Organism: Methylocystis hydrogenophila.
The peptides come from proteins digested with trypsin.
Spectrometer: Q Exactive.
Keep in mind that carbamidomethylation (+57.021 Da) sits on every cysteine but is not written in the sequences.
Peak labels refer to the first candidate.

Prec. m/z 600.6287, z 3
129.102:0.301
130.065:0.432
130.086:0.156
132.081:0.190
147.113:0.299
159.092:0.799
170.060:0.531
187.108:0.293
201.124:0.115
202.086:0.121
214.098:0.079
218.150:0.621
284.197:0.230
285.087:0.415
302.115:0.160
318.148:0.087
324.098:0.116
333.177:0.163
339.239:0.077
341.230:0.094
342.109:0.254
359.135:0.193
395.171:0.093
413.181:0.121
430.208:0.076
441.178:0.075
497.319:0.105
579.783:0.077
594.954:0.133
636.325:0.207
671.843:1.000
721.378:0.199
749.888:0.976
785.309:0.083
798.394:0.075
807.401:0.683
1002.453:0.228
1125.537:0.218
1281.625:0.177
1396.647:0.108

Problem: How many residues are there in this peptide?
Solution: The peptide has 17 residues.

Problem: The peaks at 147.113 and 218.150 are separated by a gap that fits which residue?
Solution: Spacing 71.037 -> alanine (A), residue mass 71.037.

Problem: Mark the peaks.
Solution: 671.843 -> y13++, 749.888 -> y15++, 159.092 -> imm. W, 807.401 -> y16++, 218.150 -> y2+, 129.102 -> y1-H2O+, 147.113 -> y1+, 284.197 -> internal VAL, 1002.453 -> y10+, 636.325 -> y12++, 721.378 -> y14++, 359.135 -> b3+, 333.177 -> y3+, 302.115 -> b2+, 130.086 -> y1-NH3+, 594.954 -> precursor-NH3+++, 201.124 -> y2-NH3+, 341.230 -> internal ALR, 579.783 -> y11++, 798.394 -> y16-H2O++

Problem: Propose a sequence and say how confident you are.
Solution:
#1 WDGVALRPPGTMADDAK | near certain, 99%

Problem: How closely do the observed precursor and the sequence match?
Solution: m/z (calc) = 600.6297; error = -1.6 ppm.

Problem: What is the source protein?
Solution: HIT family protein (EHO51_03445, A0A3G8M2D1, Methylocystis rosea), residues 111 to 127.

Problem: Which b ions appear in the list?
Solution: b2 and b3.

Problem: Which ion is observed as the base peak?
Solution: m/z 671.843 represents y13++, namely the last 13 residues (ALRPPGTMADDAK), charge 2+.